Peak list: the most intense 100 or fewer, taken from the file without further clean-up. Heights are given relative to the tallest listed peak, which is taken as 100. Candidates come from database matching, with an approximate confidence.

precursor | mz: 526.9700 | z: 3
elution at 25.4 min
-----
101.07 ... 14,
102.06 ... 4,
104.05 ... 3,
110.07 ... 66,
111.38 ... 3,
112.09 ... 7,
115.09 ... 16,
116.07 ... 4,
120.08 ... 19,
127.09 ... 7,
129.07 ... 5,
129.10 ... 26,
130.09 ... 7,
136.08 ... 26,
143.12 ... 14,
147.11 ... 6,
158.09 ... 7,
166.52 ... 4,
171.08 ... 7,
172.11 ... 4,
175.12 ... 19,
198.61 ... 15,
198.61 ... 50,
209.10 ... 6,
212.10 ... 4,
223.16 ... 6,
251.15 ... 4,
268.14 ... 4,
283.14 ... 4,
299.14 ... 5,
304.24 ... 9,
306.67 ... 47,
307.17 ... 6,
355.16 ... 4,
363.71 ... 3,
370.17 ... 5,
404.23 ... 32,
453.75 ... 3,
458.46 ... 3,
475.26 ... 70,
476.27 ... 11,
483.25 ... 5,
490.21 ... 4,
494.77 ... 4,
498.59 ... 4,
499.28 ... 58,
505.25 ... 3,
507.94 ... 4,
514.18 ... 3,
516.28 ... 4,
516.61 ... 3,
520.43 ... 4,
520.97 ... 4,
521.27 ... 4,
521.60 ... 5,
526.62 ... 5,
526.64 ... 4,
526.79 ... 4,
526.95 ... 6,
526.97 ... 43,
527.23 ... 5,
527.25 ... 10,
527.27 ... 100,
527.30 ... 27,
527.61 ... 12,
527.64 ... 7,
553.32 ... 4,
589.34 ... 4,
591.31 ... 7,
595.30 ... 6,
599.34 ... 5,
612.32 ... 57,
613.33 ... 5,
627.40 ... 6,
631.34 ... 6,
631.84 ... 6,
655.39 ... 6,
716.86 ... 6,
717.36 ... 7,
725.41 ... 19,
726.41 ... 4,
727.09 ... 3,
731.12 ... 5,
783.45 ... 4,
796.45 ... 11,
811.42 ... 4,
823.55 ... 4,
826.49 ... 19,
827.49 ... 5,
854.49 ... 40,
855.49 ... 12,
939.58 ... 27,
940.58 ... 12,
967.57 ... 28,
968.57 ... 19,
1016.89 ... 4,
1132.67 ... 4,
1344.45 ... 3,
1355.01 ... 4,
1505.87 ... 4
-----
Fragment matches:
m/z 175.12: y1 +R
m/z 158.09: y1-NH3
m/z 520.97: prec-H2O 3+
m/z 526.97: prec 3+
m/z 101.07: imm(Q)
m/z 110.07: imm(H)
m/z 112.09: imm(R-NH3)
Proposed peptide: KQLNRITLHANDR
Estimated probability: 55%
Could also be: -

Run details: Organism: Homo sapiens. The sample: strain: HEK293; material: cells; fraction: 13. Fragmentation was carried out by HCD.